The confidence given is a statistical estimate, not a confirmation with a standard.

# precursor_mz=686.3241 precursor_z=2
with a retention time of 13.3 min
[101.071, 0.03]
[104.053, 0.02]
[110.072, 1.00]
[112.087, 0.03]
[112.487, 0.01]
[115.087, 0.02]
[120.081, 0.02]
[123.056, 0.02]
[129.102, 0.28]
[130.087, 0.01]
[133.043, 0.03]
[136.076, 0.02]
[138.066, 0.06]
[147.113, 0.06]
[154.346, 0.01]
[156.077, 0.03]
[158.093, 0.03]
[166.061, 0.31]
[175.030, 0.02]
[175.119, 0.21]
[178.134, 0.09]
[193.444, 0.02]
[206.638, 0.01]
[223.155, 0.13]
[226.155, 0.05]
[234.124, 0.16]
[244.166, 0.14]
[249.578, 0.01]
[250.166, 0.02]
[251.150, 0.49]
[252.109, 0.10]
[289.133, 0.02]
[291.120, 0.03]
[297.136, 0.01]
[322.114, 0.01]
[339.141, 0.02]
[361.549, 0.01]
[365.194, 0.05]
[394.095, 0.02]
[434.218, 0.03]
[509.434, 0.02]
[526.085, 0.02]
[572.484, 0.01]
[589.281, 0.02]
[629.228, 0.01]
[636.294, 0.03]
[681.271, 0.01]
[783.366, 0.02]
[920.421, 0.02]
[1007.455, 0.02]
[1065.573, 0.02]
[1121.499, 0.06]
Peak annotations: 101.071 is imm. Q, 104.053 is imm. M, 110.072 is imm. H, 112.087 is imm. R-NH3, 120.081 is imm. F, 158.093 is y1-NH3, 175.119 is y1, 223.155 is a2, 251.150 is b2, 252.109 is int(HN), 289.133 is y2-NH3, 339.141 is int(HNS), 365.194 is b3, 434.218 is y3, 589.281 is b5, 636.294 is y5, 783.366 is y6, 920.421 is y7, 1007.455 is y8, 1121.499 is y9
Matches: {"LHNSHFAMQMR": "very strong, 99%"}
Modified residues: none
Elemental formula: C58H90N20O15S2
Matched intensity: 60%
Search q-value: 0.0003
Observed mass: 1370.634 Da
Residues the ladder does not order: L1-H2, A7-M8, Q9-M10

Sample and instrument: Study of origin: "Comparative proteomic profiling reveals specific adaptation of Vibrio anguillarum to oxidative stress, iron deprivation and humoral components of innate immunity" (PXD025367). Sampled organism(s): Vibrio anguillarum. Protease: trypsin. Instrument: Q Exactive; fragmentation: HCD.